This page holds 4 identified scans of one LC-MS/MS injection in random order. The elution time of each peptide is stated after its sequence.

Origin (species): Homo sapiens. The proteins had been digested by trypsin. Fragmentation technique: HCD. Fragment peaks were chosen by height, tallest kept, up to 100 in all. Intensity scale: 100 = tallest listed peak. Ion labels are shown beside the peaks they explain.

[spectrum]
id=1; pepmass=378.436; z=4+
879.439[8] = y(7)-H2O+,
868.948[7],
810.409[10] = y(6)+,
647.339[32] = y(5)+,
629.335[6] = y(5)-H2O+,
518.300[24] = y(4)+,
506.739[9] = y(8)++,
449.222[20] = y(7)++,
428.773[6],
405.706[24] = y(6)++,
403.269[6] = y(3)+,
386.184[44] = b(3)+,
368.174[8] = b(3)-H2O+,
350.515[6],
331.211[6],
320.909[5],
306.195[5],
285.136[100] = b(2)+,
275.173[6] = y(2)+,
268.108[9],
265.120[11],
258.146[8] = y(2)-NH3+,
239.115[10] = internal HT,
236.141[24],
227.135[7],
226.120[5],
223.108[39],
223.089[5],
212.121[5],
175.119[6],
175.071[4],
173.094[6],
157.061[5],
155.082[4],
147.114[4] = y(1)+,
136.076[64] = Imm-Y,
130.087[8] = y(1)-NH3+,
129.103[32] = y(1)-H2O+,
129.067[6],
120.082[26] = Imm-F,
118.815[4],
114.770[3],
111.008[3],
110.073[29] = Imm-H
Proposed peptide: FHTLDSYEDKQK
Reliability: 99%
Elution time: 28.7 minutes

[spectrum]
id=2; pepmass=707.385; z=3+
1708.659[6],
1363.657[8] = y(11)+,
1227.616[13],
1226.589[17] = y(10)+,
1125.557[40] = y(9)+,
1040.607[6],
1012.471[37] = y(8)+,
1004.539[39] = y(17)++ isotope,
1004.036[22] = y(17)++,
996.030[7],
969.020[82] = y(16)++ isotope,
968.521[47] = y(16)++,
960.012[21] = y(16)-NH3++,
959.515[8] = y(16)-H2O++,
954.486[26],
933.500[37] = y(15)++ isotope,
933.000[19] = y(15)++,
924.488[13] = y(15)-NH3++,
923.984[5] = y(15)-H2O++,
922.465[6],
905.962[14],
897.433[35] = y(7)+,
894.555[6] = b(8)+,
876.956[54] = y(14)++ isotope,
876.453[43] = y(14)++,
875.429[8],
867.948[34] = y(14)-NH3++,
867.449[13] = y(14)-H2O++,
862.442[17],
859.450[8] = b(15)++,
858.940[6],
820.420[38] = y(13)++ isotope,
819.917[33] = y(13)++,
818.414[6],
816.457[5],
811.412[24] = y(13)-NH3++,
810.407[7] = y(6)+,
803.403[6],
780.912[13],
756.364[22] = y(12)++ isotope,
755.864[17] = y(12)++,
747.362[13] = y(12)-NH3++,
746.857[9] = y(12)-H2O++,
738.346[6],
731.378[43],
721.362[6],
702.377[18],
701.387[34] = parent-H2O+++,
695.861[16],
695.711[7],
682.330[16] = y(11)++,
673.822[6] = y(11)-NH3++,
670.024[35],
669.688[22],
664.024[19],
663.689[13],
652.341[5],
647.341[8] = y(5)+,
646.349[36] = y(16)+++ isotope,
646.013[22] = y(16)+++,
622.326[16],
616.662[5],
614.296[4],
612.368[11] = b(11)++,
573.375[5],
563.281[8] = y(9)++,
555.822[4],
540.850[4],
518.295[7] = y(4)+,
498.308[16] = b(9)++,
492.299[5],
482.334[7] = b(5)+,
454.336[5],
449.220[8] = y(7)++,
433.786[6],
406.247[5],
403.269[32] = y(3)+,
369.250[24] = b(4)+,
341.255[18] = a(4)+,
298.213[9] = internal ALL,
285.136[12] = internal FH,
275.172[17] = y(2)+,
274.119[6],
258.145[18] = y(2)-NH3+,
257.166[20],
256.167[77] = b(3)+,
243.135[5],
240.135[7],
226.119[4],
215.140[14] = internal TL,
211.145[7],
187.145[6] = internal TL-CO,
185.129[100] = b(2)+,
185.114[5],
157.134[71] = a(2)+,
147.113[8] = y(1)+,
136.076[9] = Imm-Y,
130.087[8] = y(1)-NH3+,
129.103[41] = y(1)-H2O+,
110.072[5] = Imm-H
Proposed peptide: LAALLKFHTLDSYEDKQK
Reliability: 99%
Elution time: 42.6 minutes

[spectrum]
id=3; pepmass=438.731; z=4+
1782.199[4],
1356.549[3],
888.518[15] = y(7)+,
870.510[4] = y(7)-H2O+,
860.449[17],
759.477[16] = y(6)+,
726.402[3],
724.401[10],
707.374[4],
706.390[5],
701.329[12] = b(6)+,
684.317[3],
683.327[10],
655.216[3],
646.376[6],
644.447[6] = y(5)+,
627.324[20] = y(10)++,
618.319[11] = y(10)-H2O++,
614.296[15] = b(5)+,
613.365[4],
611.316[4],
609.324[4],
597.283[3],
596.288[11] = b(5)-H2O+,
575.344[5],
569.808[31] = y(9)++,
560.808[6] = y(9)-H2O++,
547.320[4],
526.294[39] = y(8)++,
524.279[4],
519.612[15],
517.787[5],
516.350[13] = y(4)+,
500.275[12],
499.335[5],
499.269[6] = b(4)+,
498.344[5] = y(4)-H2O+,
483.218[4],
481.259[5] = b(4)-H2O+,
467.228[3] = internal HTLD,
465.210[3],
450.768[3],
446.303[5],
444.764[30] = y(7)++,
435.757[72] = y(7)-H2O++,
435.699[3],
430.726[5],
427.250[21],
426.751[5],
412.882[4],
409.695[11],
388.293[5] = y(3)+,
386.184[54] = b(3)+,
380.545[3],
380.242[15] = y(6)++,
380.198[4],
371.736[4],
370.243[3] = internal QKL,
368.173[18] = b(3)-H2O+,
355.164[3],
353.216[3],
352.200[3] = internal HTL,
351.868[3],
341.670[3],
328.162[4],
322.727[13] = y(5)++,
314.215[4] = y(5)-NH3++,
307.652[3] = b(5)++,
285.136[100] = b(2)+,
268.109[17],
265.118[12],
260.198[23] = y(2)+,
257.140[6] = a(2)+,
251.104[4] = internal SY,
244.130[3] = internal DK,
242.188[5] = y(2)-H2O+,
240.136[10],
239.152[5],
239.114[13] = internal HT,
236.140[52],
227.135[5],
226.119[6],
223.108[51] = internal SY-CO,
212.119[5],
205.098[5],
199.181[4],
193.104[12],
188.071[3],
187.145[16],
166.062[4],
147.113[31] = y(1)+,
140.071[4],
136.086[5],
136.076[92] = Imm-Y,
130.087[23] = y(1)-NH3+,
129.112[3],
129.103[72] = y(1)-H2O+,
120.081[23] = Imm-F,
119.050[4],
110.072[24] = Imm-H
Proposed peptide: FHTLDSYEDKQKLK
Reliability: 99%
Elution time: 31.1 minutes

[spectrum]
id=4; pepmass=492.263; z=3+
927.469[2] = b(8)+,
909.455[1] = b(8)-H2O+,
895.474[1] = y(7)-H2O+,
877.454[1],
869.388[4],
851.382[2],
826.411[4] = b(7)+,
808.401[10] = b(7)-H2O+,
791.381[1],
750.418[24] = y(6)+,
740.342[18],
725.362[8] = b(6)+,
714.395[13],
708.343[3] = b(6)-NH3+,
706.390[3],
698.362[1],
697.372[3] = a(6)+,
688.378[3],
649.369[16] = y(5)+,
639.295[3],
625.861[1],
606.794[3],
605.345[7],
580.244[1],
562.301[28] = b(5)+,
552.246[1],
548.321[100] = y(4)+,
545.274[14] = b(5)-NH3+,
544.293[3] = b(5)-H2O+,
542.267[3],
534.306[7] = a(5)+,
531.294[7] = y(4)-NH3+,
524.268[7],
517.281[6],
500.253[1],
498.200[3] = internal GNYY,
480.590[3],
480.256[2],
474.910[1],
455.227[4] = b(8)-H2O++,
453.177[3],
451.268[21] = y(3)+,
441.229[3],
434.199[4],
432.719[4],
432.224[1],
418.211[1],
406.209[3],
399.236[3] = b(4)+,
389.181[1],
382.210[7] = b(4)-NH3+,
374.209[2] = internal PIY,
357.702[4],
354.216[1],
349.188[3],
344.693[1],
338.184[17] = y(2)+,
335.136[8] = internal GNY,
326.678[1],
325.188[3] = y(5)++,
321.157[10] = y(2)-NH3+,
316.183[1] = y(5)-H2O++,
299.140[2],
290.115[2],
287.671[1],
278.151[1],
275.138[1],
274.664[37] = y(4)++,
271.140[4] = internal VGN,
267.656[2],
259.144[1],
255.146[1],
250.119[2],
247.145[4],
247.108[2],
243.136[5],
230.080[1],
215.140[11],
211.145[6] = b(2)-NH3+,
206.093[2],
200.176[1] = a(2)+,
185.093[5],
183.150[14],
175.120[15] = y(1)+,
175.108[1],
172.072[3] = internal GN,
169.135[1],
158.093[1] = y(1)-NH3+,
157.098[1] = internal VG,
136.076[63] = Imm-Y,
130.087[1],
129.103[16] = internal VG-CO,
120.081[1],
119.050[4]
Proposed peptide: KVGNYYTTPIYR
Reliability: 99%
Elution time: 36.0 minutes